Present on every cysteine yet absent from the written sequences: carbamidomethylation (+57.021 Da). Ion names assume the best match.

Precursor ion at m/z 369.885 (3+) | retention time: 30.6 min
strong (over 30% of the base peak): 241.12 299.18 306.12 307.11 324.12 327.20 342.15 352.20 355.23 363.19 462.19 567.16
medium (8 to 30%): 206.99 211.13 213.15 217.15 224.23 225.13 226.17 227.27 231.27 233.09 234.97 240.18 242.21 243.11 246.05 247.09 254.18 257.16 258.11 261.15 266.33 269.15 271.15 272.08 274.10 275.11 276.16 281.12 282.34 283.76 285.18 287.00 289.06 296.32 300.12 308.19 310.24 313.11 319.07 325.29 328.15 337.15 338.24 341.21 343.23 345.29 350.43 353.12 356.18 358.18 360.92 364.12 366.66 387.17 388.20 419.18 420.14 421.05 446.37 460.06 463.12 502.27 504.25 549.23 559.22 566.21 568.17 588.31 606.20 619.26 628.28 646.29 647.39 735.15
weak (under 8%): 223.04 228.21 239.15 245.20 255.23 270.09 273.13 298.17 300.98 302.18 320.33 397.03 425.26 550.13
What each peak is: 276.16 is y2 +EK | 363.19 is y3 +S | 462.19 is y4 +V | 549.23 is y5 +S | 606.20 is y6 +G | 355.23 is b3 +KLI | 502.27 is b4 +F | 559.22 is b5 +G | 646.29 is b6 +S | 324.12 is b6^2 | 258.11 is y2-18 | 225.13 is b2-17 | 327.20 is a3 | 356.18 is b3+i | 364.12 is y3+i | 463.12 is y4+i | 647.39 is b6+i
Likeliest peptide: KLIFGSVSEK [99%]
Share of listed intensity explained: 26%
Cleavages seen: 6 of 9
Protein: Stress response protein NhaX (nhaX, O07552)
Position in protein: 144-153

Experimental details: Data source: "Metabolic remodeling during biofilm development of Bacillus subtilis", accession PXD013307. Sample organism: Bacillus subtilis subsp. subtilis NCIB 3610 = ATCC 6051 = DSM 10. Conditions of this sample: strain: NCIB 3610; material: pellicle biofilm cells; time: 28 h. The peptides come from proteins digested with trypsin. Ions fragmented via HCD. Expect fragment mass errors of up to 0.5 m/z.